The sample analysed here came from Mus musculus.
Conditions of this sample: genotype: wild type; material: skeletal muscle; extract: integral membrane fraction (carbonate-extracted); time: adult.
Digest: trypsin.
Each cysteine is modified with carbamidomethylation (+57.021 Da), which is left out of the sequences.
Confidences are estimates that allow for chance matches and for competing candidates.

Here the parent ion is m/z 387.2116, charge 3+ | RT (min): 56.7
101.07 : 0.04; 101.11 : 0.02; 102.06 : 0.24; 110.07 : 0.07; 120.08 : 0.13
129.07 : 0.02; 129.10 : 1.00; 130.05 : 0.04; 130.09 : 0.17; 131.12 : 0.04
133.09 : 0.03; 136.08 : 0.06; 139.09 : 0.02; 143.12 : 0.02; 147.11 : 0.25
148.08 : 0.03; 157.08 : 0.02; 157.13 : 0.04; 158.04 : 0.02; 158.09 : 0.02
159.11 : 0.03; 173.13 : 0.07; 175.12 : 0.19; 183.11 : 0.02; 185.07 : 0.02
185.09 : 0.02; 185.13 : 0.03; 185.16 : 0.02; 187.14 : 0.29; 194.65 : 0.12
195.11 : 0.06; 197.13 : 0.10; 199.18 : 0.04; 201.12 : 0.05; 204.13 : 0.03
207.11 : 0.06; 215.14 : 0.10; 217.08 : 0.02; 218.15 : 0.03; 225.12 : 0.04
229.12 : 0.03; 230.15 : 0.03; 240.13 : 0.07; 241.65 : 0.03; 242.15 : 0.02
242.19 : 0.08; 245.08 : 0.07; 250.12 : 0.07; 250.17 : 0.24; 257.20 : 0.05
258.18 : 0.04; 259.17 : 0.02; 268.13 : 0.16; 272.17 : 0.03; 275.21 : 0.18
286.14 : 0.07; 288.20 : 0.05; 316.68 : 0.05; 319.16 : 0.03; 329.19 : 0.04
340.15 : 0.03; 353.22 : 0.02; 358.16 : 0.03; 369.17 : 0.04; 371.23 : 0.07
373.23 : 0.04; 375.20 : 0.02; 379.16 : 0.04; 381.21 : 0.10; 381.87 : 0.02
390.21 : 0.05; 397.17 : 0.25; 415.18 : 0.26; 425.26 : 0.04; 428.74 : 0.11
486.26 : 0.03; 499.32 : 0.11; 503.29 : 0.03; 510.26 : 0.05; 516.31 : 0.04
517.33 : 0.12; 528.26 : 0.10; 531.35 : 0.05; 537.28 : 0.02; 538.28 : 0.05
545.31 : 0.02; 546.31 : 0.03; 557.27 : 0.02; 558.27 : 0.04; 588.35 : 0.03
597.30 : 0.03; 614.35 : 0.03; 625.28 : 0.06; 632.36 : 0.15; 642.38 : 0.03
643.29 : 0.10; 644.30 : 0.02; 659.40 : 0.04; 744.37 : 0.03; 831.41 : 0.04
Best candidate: [Formyl]-EKELDELKK (0.85)
Formula: C50H86N12O19
Precursor error: -0.2 ppm
Explained intensity: 59%
Backbone bonds with an ion: 8 of 8
Source protein: Sodium/potassium-transporting ATPase subunit alpha-2 (Atp1a2, Q6PIE5)
Taxon: Mus musculus
Measured neutral mass: 1158.613 Da
Order not fixed by the main ion series: none
Labelled peaks: y1 147.11, y2 275.21, y3^2 194.65, y4 517.33, y4^2 259.17, y5 632.36, y5^2 316.68, y6^2 373.23, b1 158.04, b2 286.14, b3 415.18, b4 528.26, b5 643.29, y1-H2O 129.10, y1-NH3 130.09, y2-H2O 257.20, y2-NH3 258.18, y4-H2O 499.32, y4-H2O^2 250.17, y5-H2O 614.35, y7-H2O^2 428.74, b2-H2O 268.13, b3-H2O 397.17, b4-H2O 510.26, b5-H2O 625.28, a1 130.05, p-H2O^3 381.21, ELD-H2O internal 340.15, KEL-H2O internal 353.22, ELD internal 358.16, KEL internal 371.23, KELD internal 486.26, immonium K 101.11, immonium E 102.06